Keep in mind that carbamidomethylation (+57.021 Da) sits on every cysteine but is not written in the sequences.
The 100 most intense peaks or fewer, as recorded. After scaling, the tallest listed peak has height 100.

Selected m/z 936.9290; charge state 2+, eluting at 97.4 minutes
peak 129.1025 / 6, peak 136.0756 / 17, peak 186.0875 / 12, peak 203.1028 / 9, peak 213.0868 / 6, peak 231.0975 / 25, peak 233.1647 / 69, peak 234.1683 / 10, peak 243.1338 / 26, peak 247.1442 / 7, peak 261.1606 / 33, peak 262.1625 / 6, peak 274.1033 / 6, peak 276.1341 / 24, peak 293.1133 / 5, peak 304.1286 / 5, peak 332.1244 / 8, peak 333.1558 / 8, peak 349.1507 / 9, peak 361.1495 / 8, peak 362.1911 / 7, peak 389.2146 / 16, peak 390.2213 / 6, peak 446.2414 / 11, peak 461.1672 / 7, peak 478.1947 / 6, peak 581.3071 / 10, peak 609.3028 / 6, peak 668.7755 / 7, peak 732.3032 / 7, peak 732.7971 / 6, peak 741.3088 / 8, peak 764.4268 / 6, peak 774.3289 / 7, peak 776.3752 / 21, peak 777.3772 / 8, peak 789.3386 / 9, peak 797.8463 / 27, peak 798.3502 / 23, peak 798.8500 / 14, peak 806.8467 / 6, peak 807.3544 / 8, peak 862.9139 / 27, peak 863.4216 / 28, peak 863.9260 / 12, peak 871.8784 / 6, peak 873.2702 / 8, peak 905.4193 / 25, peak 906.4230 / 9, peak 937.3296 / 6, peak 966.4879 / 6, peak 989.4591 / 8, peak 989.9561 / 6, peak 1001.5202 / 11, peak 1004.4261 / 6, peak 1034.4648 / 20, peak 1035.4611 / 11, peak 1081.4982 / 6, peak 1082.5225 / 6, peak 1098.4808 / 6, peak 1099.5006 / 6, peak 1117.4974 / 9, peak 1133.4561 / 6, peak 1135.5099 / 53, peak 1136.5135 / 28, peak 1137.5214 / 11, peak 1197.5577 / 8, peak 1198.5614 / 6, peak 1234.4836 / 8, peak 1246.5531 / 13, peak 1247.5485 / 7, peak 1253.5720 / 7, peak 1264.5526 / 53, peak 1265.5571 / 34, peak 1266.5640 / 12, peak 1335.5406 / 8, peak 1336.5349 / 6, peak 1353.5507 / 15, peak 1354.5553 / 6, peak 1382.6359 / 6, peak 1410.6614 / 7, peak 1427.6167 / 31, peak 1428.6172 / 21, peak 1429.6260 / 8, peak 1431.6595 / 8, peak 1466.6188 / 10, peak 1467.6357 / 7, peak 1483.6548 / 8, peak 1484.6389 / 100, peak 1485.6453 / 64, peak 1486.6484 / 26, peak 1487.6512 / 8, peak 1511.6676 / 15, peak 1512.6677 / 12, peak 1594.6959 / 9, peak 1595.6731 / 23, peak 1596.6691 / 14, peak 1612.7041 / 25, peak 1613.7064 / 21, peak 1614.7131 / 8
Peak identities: 362.1911 [y3] | 776.3752 [y6] | 905.4193 [y7] | 1034.4648 [y8] | 1135.5099 [y9] | 1264.5526 [y10] | 1427.6167 [y11] | 1484.6389 [y12] | 261.1606 [b2] | 389.2146 [b3] | 446.2414 [b4] | 609.3028 [b5] | 1253.5720 [b10] | 1382.6359 [b11] | 1511.6676 [b12] | 1612.7041 [b13] | 806.8467 [b13++] | 243.1338 [y2-H2O] | 1117.4974 [y9-H2O] | 1246.5531 [y10-H2O] | 1466.6188 [y12-H2O] | 871.8784 [y14-NH3++] | 1594.6959 [b13-H2O] | 1595.6731 [b13-NH3] | 797.8463 [b13-H2O++] | 233.1647 [a2] | 581.3071 [a5] | 186.0875 [internal-QG] | 203.1028 [internal-ET-CO] | 213.0868 [internal-ET-H2O] | 231.0975 [internal-ET] | 276.1341 [internal-FQ] | 293.1133 [internal-YE] | 333.1558 [internal-FQG] | 349.1507 [internal-QGY] | 478.1947 [internal-QGYE] | 136.0756 [imm. Y] | 234.1683 [a2 isotope] | 262.1625 [b2 isotope] | 390.2213 [b3 isotope] | 777.3772 [y6 isotope] | 798.3502 [b13-H2O++ isotope] | 798.8500 [b13-H2O++ 2nd isotope] | 807.3544 [b13++ isotope] | 906.4230 [y7 isotope] | 1035.4611 [y8 isotope] | 1136.5135 [y9 isotope] | 1137.5214 [y9 2nd isotope] | 1247.5485 [y10-H2O isotope] | 1265.5571 [y10 isotope] | 1266.5640 [y10 2nd isotope] | 1428.6172 [y11 isotope] | 1429.6260 [y11 2nd isotope] | 1485.6453 [y12 isotope] | 1486.6484 [y12 2nd isotope] | 1487.6512 [y12 3rd isotope] | 1512.6677 [b12 isotope] | 1596.6691 [b13-NH3 isotope] | 1613.7064 [b13 isotope] | 1614.7131 [b13 2nd isotope]
Ranked matches:
1. LFQGYETEEREETEL	0.99
Modified residues: none
Formula: C81H121N19O32
Monoisotopic mass: 1871.8425 Da
Bond coverage: 12 of 14
Protein: Male-specific lethal 1 homolog (MSL1, Q68DK7)
Location: 282-296
Precursor neutral mass: 1871.843 Da
Order not fixed by the main ion series: L1-F2, E14-L15

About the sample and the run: The material is from Homo sapiens. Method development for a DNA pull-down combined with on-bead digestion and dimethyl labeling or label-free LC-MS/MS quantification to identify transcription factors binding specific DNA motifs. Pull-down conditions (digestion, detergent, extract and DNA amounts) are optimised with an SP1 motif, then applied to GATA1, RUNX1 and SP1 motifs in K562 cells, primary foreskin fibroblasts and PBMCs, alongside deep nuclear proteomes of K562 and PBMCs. Acquired with HCD fragmentation.